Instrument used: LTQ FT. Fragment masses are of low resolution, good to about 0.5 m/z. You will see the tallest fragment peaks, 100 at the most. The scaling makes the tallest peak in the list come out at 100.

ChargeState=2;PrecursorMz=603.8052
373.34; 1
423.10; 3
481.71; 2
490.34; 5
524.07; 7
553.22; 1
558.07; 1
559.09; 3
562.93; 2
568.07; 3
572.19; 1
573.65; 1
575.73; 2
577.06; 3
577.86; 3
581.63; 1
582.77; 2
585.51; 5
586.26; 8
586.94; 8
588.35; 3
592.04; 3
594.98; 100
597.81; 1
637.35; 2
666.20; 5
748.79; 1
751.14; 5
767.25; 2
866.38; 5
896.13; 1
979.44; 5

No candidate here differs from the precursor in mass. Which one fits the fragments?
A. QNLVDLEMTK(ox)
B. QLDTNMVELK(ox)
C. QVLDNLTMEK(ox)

C, peptide QVLDNLTMEK(ox).

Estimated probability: 99%
Labelled peaks: 423.10 [y3] | 490.34 [y8^2] | 524.07 [y4] | 594.98 [precursor-H2O^2] | 666.20 [b6-NH3] | 767.25 [b7-NH3] | 866.38 [y7] | 979.44 [y8]